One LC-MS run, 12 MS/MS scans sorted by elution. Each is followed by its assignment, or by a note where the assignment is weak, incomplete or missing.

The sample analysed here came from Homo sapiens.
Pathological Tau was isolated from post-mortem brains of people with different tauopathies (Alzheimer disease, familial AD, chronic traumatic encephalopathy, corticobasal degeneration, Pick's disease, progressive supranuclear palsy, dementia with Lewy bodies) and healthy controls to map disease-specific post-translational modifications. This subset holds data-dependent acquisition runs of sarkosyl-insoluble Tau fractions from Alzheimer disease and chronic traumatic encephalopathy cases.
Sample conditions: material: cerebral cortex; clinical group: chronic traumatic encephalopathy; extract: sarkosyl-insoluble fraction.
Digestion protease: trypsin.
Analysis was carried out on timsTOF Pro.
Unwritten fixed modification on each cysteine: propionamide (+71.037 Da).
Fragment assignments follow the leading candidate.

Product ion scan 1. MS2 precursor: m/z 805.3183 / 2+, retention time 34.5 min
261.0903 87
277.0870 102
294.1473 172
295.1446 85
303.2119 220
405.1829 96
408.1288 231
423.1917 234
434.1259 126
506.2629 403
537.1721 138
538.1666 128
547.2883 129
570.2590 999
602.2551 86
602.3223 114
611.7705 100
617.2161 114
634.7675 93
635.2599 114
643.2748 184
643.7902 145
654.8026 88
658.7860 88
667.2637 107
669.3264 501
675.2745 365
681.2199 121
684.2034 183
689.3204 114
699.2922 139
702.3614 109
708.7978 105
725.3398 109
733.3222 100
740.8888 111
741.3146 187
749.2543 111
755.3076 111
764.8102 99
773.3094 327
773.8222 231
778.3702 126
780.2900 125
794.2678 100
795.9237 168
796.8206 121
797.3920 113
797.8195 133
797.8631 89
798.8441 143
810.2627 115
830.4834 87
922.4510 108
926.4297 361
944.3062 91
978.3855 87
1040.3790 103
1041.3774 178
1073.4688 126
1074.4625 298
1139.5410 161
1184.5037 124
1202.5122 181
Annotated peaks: {"294.1473": "y(2) +M[Oxidation]K", "423.1917": "y(3) +E", "570.2590": "y(4) +F", "669.3264": "y(5) +V", "797.3920": "y(6) +Q", "926.4297": "y(7) +E", "675.2745": "y(10)^2+ +MEM[Dioxidation]", "261.0903": "b(2) +ME", "684.2034": "b(5) +MEM[Dioxidation]", "1040.3790": "b(8) +EQV", "405.1829": "y(3)-H2O", "506.2629": "y(4)-CH4SO", "643.2748": "y(10)-CH4SO^2+"}
Suggested sequence: MEMEM[Dioxidation]EQVFEM[Oxidation]K
Certainty: possible, 45%
Other candidates: MEM[Dioxidation]EMEQVFEM[Oxidation]K (possible, 45%)
Measured neutral mass: 1608.622 Da

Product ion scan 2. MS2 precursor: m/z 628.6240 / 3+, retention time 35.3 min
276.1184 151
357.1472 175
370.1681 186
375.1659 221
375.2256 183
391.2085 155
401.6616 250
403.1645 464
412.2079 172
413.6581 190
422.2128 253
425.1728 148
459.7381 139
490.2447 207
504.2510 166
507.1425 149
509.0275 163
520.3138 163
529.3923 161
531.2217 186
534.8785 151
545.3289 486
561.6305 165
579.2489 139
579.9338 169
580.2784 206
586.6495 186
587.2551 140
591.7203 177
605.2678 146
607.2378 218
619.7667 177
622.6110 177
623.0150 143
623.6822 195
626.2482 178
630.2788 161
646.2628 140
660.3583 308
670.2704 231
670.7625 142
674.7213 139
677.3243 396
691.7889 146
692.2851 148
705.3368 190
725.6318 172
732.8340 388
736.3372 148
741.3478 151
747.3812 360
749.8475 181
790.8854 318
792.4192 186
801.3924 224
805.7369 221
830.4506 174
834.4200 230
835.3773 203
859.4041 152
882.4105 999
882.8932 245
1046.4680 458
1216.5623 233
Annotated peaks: {"375.2256": "y(3) +EVK", "545.3289": "y(5) +AV", "660.3583": "y(6) +D", "747.3812": "y(7) +S", "834.4200": "y(8) +S", "1046.4680": "y(10) +D[Dehydrated]D", "580.2784": "y(11)^2+ +I", "1216.5623": "y(12) +G", "677.3243": "y(13)^2+ +H", "741.3478": "y(14)^2+ +Q", "790.8854": "y(15)^2+ +V", "403.1645": "b(3) +CEV", "531.2217": "b(4) +Q", "670.2704": "b(12)^2+", "732.8340": "y(14)-NH3^2+", "375.1659": "a(3)", "622.6110": "precursor-H2O^3+", "422.2128": "int VQHG"}
Suggested sequence: CEVQHGID[Dehydrated]DSSDAVEVK
Certainty: possible, 45%
Other candidates: CEVQHGIDD[Dehydrated]SSDAVEVK (possible, 45%); none of these (unlikely, 10%)
Measured neutral mass: 1882.850 Da

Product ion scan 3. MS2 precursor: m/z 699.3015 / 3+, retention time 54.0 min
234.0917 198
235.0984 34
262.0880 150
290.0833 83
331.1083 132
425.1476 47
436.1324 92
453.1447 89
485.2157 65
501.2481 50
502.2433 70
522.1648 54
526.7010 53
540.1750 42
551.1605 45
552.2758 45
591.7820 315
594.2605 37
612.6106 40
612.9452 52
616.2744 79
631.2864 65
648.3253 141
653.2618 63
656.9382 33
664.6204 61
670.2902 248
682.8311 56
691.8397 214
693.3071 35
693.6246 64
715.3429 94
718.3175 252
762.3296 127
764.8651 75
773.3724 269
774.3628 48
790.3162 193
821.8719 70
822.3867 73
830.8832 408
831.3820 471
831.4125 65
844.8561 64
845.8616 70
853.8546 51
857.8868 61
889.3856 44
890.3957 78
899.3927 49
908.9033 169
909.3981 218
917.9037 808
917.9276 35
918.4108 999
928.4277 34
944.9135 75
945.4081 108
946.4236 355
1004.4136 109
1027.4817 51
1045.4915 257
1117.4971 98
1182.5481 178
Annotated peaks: {"502.2433": "y(3) +W[Dioxidation]HK", "631.2864": "y(4) +E", "718.3175": "y(5) +S", "831.4125": "y(6) +I", "946.4236": "y(7) +D", "1045.4915": "y(8) +V", "1182.5481": "y(9) +H", "591.7820": "y(9)^2+", "648.3253": "y(10)^2+ +L", "691.8397": "y(11)^2+ +S", "773.3724": "y(12)^2+ +Y", "830.8832": "y(13)^2+ +D", "917.9037": "y(14)^2+ +C", "670.2902": "y(15)^3+ +C", "262.0880": "b(2) +SC", "436.1324": "b(3) +C", "551.1605": "b(4) +D", "485.2157": "y(3)-NH3", "928.4277": "y(7)-H2O", "1027.4817": "y(8)-H2O", "682.8311": "y(11)-H2O^2+", "764.8651": "y(12)-NH3^2+", "821.8719": "y(13)-H2O^2+", "908.9033": "y(14)-H2O^2+", "909.3981": "y(14)-NH3^2+", "234.0917": "a(2)", "693.3071": "precursor-H2O^3+", "693.6246": "precursor-NH3^3+", "290.0833": "int CD", "453.1447": "int CDY", "501.2481": "int YSLH", "540.1750": "int CDYS", "831.3820": "y(13)^2+ isotope", "918.4108": "y(14)^2+ isotope"}
Suggested sequence: SCCDYSLHVDISEW[Dioxidation]HK
Certainty: probable, 85%
Other candidates: none of these (unlikely, 15%)
Share of listed intensity explained: 76% | Bonds covered: 13 of 15 | Measured neutral mass: 2094.883 Da

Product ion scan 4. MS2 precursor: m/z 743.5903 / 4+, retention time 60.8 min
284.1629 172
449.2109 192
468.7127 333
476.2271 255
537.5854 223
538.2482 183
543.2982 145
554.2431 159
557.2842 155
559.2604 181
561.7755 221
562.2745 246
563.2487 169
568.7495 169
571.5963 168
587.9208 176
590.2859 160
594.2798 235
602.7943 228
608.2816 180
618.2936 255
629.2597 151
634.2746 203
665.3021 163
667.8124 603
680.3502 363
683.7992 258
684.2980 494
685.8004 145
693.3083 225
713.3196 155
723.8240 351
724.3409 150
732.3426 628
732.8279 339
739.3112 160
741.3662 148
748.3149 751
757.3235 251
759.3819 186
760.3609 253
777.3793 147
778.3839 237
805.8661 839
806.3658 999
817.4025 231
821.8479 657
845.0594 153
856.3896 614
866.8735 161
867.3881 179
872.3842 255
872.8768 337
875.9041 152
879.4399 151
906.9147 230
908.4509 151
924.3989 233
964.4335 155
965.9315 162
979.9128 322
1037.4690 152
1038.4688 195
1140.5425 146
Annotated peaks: nothing assigned
Suggested sequence: none found
Measured neutral mass: 2970.332 Da

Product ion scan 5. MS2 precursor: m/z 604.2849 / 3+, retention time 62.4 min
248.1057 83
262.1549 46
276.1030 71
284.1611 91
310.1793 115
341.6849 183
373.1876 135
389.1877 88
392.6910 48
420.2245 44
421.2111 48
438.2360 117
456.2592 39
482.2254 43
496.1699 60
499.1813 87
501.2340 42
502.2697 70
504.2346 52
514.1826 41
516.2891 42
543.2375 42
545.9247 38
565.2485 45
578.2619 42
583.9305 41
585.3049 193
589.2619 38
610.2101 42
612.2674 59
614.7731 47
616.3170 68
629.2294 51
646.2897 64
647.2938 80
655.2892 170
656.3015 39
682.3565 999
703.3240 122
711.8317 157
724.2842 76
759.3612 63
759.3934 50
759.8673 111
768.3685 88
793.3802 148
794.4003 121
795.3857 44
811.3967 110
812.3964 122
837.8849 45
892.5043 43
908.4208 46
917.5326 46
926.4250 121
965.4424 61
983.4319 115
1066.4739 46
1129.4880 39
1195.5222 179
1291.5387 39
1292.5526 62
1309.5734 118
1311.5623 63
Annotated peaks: {"310.1793": "y(2) +YK", "438.2360": "y(3) +Q", "585.3049": "y(4) +F", "682.3565": "y(5) +P", "341.6849": "y(5)^2+", "811.3967": "y(6) +E", "926.4250": "y(7) +D", "983.4319": "y(8) +G", "1066.4739": "y(9) +T[Dehydrated]", "1195.5222": "y(10) +E", "1309.5734": "y(11) +N", "655.2892": "y(11)^2+", "711.8317": "y(12)^2+ +L", "768.3685": "y(13)^2+ +L", "276.1030": "b(2) +TC", "389.1877": "b(3) +L", "502.2697": "b(4) +L", "616.3170": "b(5) +N", "1129.4880": "b(10)", "420.2245": "y(3)-H2O", "421.2111": "y(3)-NH3", "793.3802": "y(6)-H2O", "908.4208": "y(7)-H2O", "965.4424": "y(8)-H2O", "589.2619": "y(10)-H2O^2+", "1291.5387": "y(11)-H2O", "1292.5526": "y(11)-NH3", "646.2897": "y(11)-H2O^2+", "703.3240": "y(12)-NH3^2+", "759.3612": "y(13)-H2O^2+", "759.8673": "y(13)-NH3^2+", "248.1057": "a(2)", "373.1876": "int PFQ"}
Suggested sequence: TCLLNET[Dehydrated]GDEPFQYK
Certainty: possible, 55%
Other candidates: TCLLNETGD[Dehydrated]EPFQYK (unlikely, 20%); TCLLNE[Dehydrated]TGDEPFQYK (unlikely, 5%); none of these (unlikely, 20%)
Measured neutral mass: 1809.833 Da

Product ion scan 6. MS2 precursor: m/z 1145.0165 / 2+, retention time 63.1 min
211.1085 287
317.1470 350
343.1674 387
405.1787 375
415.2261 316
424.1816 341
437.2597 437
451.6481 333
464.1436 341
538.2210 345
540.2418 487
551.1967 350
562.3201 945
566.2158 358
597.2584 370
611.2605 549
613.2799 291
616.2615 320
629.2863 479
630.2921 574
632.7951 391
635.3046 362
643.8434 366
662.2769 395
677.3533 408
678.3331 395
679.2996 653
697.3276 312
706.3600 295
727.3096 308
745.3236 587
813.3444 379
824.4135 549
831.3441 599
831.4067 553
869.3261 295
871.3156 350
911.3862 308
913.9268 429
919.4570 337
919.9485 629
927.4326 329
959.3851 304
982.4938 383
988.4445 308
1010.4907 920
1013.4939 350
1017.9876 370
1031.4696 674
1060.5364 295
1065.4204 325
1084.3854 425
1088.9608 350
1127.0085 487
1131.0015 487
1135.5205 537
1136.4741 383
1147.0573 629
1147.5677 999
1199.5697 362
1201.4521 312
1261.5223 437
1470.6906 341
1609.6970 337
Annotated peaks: {"562.3201": "y(5)", "677.3533": "y(6) +D", "824.4135": "y(7) +F", "982.4938": "y(9) +SA", "343.1674": "b(3) +DLN", "629.2863": "b(6) +SQA", "831.3441": "b(8) +DS", "211.1085": "b(2)-H2O", "540.2418": "b(5)-H2O", "813.3444": "b(8)-H2O"}
Suggested sequence: DLNSQADSLM[Oxidation]TS[Formyl]SAFDTSQVK
Certainty: unlikely, 15%
Other candidates: DLNSQADSLM[Oxidation]TSS[Formyl]AFDTSQVK (unlikely, 15%); DLNSQADSLM[Oxidation]T[Formyl]SSAFDTSQVK (unlikely, 5%); none of these (likely, 65%)
Measured neutral mass: 2288.018 Da

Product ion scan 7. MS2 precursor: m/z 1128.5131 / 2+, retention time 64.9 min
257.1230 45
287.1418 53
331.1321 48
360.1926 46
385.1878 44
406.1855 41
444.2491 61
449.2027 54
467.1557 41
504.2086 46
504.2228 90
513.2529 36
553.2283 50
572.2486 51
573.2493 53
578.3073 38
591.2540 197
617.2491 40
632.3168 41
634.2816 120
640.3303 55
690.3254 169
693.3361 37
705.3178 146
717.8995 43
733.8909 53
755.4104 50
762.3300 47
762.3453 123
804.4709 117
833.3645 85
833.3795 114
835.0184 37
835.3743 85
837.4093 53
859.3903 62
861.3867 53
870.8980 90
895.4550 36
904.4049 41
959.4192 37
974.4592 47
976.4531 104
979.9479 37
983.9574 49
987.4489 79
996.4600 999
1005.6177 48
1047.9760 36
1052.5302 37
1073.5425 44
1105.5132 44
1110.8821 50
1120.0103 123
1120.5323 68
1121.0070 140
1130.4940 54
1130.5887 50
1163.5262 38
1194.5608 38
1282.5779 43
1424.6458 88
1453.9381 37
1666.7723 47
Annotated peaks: {"504.2228": "y(4)", "591.2540": "y(5) +S", "690.3254": "y(6) +V", "1194.5608": "y(10)", "996.4600": "y(20)^2+", "449.2027": "b(4)", "634.2816": "b(6) +GQ", "705.3178": "b(7) +A", "762.3453": "b(8) +G", "833.3795": "b(9) +A", "904.4049": "b(10) +A", "573.2493": "y(5)-H2O", "987.4489": "y(20)-H2O^2+", "617.2491": "b(6)-NH3", "1120.0103": "precursor-NH3^2+", "257.1230": "int GQA"}
Suggested sequence: YTPSGQAGAAASES[Formyl]LFVSNHAY
Certainty: likely, 65%
Other candidates: YTPSGQAGAAAS[Formyl]ESLFVSNHAY (unlikely, 20%); none of these (unlikely, 15%)
Measured neutral mass: 2255.012 Da

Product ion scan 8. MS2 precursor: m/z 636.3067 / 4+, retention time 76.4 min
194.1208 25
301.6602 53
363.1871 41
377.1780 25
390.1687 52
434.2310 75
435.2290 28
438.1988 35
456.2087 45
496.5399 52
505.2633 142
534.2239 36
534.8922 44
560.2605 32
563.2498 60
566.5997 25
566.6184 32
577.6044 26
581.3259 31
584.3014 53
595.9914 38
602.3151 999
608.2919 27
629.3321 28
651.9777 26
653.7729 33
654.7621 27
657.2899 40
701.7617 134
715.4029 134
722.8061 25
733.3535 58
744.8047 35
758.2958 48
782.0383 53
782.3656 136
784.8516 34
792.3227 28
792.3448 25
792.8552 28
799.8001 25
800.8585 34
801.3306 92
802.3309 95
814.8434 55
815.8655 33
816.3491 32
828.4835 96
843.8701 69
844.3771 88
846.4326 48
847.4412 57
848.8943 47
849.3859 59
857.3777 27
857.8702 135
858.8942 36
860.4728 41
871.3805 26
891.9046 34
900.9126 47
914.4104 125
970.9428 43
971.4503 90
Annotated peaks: {"363.1871": "y(3) +SEK", "434.2310": "y(4) +A", "505.2633": "y(5) +A", "602.3151": "y(6) +P", "301.6602": "y(6)^2+", "715.4029": "y(7) +I", "828.4835": "y(8) +L", "792.3448": "y(14)^2+", "848.8943": "y(15)^2+ +L", "733.3535": "b(7)", "846.4326": "b(8) +I", "801.3306": "b(14)^2+", "857.8702": "b(15)^2+ +I", "914.4104": "b(16)^2+ +L", "970.9428": "b(17)^2+ +I", "584.3014": "y(6)-H2O", "792.3227": "b(14)-H2O^2+", "390.1687": "int PYE", "456.2087": "int PAASE", "534.2239": "int PYEGS", "971.4503": "b(17)^2+ isotope"}
Suggested sequence: AKPYEGSILEADCDILIPAASEK + a calcium ion in place of two protons (+37.947 Da) (site open)
Certainty: possible, 40%
Other candidates: none of these (possible, 60%)
Measured neutral mass: 2541.198 Da

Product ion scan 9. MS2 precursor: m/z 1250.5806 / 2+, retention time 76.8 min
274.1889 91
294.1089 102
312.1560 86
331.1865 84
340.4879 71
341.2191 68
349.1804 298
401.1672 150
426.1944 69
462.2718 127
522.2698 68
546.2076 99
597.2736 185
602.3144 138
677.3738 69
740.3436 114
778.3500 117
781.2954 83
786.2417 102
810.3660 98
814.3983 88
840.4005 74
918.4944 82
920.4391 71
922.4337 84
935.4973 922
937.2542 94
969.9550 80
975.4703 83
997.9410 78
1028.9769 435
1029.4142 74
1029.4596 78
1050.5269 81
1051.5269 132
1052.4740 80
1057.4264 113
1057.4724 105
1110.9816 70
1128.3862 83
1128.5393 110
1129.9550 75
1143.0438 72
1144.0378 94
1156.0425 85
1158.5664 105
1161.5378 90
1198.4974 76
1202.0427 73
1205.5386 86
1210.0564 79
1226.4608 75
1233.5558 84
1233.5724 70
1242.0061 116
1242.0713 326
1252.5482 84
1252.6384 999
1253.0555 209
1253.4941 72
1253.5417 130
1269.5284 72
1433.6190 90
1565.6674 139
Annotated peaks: {"349.1804": "y(3) +SSR", "462.2718": "y(4) +L", "935.4973": "y(8)", "1050.5269": "y(9) +D", "312.1560": "b(3) +T[Dehydrated]DL", "426.1944": "b(4) +N", "1565.6674": "b(15)", "1028.9769": "y(19)-H2O^2+", "1029.4596": "y(19)-NH3^2+", "1143.0438": "y(21)-NH3^2+", "975.4703": "b(9)-H2O", "1433.6190": "b(14)-NH3", "1242.0713": "precursor-NH3^2+", "401.1672": "int GDDL"}
Suggested sequence: T[Dehydrated]DLNPDNLQGGDDLDPNYVLSSR
Certainty: unlikely, 10%
Other candidates: TDLNPD[Dehydrated]NLQGGDDLDPNYVLSSR (unlikely, 10%); TD[Dehydrated]LNPDNLQGGDDLDPNYVLSSR (unlikely, 5%); TDLNPDNLQGGD[Dehydrated]DLDPNYVLSSR (unlikely, 5%); none of these (likely, 70%)
Measured neutral mass: 2499.147 Da

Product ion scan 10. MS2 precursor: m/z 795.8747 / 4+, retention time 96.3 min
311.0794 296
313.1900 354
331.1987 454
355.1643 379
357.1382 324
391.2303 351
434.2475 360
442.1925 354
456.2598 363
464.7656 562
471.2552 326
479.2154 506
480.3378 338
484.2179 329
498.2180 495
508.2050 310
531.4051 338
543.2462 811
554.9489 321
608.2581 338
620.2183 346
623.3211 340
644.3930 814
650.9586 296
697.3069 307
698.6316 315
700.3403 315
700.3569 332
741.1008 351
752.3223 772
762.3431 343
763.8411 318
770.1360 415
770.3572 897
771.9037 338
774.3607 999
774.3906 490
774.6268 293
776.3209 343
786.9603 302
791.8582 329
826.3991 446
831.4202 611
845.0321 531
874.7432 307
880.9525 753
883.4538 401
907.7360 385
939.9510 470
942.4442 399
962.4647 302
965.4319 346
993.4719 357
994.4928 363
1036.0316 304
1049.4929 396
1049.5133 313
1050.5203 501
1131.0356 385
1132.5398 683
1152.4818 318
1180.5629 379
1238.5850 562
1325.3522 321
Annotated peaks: {"331.1987": "y(3) +PSK", "644.3930": "y(6) +LTV", "391.2303": "y(7)^2+ +H", "464.7656": "y(8)^2+ +F", "831.4202": "y(15)^2+", "880.9525": "y(16)^2+ +V", "962.4647": "y(17)^2+ +Y", "1049.5133": "y(18)^2+ +C", "1131.0356": "y(19)^2+ +Y", "1180.5629": "y(20)^2+ +V", "442.1925": "b(4)", "543.2462": "b(5) +T", "313.1900": "y(3)-H2O", "456.2598": "y(8)-NH3^2+", "774.3906": "y(14)-NH3^2+", "479.2154": "int TYDV"}
Suggested sequence: SPQETYDVYCYVD[Dehydrated]HLDGDVFHLTVPSK
Certainty: unlikely, 10%
Other candidates: SPQETYDVYCYVDHLDGD[Dehydrated]VFHLTVPSK (unlikely, 10%); SPQETYDVYCYVDHLD[Dehydrated]GDVFHLTVPSK (unlikely, 10%); none of these (likely, 70%)
Measured neutral mass: 3179.470 Da

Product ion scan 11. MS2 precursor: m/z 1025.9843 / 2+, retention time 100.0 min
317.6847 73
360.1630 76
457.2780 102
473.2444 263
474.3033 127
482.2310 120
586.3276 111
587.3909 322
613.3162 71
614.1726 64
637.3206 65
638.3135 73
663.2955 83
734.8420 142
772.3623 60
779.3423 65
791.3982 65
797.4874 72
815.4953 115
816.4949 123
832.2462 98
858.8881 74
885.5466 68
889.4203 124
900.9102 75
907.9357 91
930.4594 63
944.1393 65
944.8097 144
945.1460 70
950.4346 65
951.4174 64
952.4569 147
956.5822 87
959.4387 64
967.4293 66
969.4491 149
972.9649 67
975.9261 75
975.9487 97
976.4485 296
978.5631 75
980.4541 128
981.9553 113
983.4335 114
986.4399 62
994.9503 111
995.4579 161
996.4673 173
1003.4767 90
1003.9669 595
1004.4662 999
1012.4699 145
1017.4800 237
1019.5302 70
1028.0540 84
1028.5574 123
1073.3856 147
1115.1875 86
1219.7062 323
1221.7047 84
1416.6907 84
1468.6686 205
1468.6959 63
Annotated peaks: {"474.3033": "y(4)", "587.3909": "y(5) +L", "815.4953": "y(7) +EV", "978.5631": "y(8) +Y", "1219.7062": "y(10) +QI", "952.4569": "y(15)^2+", "832.2462": "b(6)", "1073.3856": "b(8) +QI", "457.2780": "y(4)-NH3", "797.4874": "y(7)-H2O", "473.2444": "b(4)-NH3", "1017.4800": "precursor-NH3^2+"}
Suggested sequence: FQLTDCQIYEVLSVIR plus an iron(III) ion in place of three protons (+52.911 Da), site not determined
Certainty: possible, 40%
Other candidates: none of these (possible, 60%)
Measured neutral mass: 2049.954 Da

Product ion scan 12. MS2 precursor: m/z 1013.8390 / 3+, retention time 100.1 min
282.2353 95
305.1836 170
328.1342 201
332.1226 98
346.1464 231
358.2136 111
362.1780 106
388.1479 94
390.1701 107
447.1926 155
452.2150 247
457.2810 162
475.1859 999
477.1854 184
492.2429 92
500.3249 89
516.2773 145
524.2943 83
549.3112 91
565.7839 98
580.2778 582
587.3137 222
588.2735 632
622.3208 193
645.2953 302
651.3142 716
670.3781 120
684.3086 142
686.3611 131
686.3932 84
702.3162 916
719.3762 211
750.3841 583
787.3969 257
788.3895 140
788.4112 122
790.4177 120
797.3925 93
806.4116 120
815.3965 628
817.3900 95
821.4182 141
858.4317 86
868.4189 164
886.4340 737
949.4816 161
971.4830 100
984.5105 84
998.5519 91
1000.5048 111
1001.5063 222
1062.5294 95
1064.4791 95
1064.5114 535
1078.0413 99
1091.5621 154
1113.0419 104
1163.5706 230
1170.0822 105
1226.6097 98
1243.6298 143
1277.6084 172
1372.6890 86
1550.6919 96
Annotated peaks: {"305.1836": "y(3) +ASK", "452.2150": "y(4) +M[Oxidation]", "580.2778": "y(6) +GA", "651.3142": "y(7) +A", "750.3841": "y(8) +V", "821.4182": "y(9) +A", "949.4816": "y(10) +Q", "1064.5114": "y(11) +D", "1163.5706": "y(12) +V", "1277.6084": "y(13) +N", "1550.6919": "y(16) +DSA", "1113.0419": "y(22)^2+", "1226.6097": "y(25)^2+ +GGL", "971.4830": "y(29)^3+", "346.1464": "b(3) +[Formyl]-VSM", "475.1859": "b(4) +E", "588.2735": "b(5) +L", "645.2953": "b(6) +G", "702.3162": "b(7) +G", "815.3965": "b(8) +L", "886.4340": "b(9) +A", "1243.6298": "b(12) +PFI", "516.2773": "y(6)-CH4SO", "587.3137": "y(7)-CH4SO", "1000.5048": "y(11)-CH4SO", "328.1342": "b(3)-H2O", "684.3086": "b(7)-H2O", "797.3925": "b(8)-H2O", "868.4189": "b(9)-H2O", "447.1926": "a(4)", "787.3969": "a(8)", "358.2136": "int PFI", "388.1479": "int DSAN", "457.2810": "int PFIV", "719.3762": "int PFIVFD"}
Suggested sequence: [Formyl]-VSMELGGLAPFIVFDSANVDQAVAGAM[Oxidation]ASK
Certainty: probable, 90%
Share of listed intensity explained: 76% | Bonds covered: 20 of 29 | Measured neutral mass: 3038.495 Da